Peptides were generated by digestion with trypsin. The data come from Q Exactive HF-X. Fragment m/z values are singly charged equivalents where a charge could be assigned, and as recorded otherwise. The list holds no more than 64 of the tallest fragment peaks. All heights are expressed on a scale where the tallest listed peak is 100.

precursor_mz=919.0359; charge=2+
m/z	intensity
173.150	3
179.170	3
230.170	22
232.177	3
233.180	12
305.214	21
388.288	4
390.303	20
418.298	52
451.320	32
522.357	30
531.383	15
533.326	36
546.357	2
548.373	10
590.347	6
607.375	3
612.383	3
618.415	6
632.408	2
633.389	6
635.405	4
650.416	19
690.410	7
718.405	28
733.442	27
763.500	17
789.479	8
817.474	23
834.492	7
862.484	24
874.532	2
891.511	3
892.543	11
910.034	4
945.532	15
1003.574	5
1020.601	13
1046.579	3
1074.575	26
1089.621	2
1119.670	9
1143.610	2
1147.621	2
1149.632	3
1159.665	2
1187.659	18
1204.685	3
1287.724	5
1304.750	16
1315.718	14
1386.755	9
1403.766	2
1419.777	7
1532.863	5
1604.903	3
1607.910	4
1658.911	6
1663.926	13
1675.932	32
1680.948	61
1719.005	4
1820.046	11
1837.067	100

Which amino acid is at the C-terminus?
Lysine (K).

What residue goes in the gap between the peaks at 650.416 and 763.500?
Observed difference: 113.084. Matching residue: leucine or isoleucine (L/I). Residue mass: 113.084.

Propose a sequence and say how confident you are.
[+304.2071]-LDGQVQELQAK[+304.2071] (very strong, 99%)

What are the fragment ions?
- 305.214: intact tag
- 390.303: a(1)
- 418.298: b(1)
- 451.320: y(1)
- 522.357: y(2)
- 533.326: b(2)
- 590.347: b(3)
- 632.408: y(3)-H2O
- 633.389: y(3)-NH3
- 650.416: y(3)
- 690.410: a(4)
- 718.405: b(4)
- 763.500: y(4)
- 789.479: a(5)
- 817.474: b(5)
- 874.532: y(5)-H2O
- 892.543: y(5)
- 910.034: p-H2O++
- 945.532: b(6)
- 1003.574: y(6)-NH3
- 1020.601: y(6)
- 1046.579: a(7)
- 1074.575: b(7)
- 1119.670: y(7)
- 1159.665: a(8)
- 1187.659: b(8)
- 1287.724: y(9)-NH3
- 1304.750: y(9)
- 1315.718: b(9)
- 1386.755: b(10)
- 1419.777: y(10)
- 1837.067: p

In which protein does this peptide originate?
Myosin-10 isoform X1 (LOC103064982, A0A9F5N6L5), residues 1263 to 1273.

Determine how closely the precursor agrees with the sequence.
From the calculated m/z, 919.0374, an error of -1.6 ppm follows.